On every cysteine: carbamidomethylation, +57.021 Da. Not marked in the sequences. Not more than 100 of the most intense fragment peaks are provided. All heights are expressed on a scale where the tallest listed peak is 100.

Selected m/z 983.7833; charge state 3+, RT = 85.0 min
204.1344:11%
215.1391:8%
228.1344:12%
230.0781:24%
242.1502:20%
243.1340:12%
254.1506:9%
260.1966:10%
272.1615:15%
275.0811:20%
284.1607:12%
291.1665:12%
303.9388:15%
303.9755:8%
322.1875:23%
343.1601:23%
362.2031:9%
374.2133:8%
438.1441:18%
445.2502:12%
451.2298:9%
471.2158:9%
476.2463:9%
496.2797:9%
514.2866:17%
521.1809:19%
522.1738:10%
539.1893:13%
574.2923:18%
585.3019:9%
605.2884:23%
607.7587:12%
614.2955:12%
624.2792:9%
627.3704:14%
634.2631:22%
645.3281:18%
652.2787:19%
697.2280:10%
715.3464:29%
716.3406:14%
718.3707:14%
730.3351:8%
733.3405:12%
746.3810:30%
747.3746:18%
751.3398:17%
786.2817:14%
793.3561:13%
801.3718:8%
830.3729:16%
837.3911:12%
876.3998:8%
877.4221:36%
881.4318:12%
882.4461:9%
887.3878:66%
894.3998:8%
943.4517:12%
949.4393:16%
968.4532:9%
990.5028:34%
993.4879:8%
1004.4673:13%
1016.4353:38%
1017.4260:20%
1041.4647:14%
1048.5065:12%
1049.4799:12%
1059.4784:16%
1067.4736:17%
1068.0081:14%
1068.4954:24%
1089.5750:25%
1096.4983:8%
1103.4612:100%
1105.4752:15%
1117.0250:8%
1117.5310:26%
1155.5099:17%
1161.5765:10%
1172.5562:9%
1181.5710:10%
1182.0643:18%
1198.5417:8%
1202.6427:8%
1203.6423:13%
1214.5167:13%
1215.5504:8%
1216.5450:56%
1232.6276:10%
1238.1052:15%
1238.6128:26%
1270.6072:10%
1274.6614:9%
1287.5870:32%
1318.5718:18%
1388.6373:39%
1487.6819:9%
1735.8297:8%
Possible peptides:
- CNYTIVSDNFFTVTALSEGDTYEFR (confidence 0.99)
Formula: C131H189N31O45S
Monoisotopic mass: 2948.3175 Da
Mass error: +3.6 ppm
Bond coverage: 18 of 24
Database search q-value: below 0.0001
Protein: Titin (Ttn, A2ASS6)
Position in protein: 30780-30804
Protein's organism: Mus musculus
Measured neutral mass: 2948.328 Da
Residues the ladder does not order: C1-N2, S7-F10, F11-T12, F24-R25
Interpreted peaks:
1103.4612 → y(9)+
887.3878 → y(7)+
1216.5450 → y(10)+
1388.6373 → y(12)+
1016.4353 → y(8)+
1287.5870 → y(11)+
715.3464 → y(5)+
322.1875 → y(2)+
634.2631 → b(5)-H2O+
275.0811 → b(2)+
521.1809 → b(4)-H2O+
652.2787 → b(5)+
438.1441 → b(3)+
751.3398 → b(6)+
830.3729 → y(6)+
539.1893 → b(4)+
1214.5167 → b(10)+
733.3405 → b(6)-H2O+
614.2955 → y(4)+
522.1738 → b(4)-NH3+
1487.6819 → y(13)+
451.2298 → y(3)+
624.2792 → a(5)+
1198.5417 → y(10)-H2O+
1735.8297 → y(15)+
Likely co-fragmented peptide: SAILEILSSTVEDSGQYNCYIENASGK (3+), giving y(2)+ 204.1344, b(3)+ 272.1615, y(3)+ 291.1665, y(4)+ 362.2031, y(5)+ 476.2463, b(5)+ 514.2866, y(6)+ 605.2884, b(6)+ 627.3704, y(7)+ 718.3707, y(8)+ 881.4318, y(9)+ 1041.4647, y(10)+ 1155.5099, y(11)+ 1318.5718

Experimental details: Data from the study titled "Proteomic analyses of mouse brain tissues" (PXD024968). The sample was obtained from Mus musculus. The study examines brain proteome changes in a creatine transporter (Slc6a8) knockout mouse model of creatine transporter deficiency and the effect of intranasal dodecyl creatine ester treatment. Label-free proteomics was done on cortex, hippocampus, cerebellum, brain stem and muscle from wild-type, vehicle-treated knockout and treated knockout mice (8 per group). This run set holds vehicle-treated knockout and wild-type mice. Digestion protease: trypsin. Spectra were acquired by HCD fragmentation; the instrument was Q Exactive HF.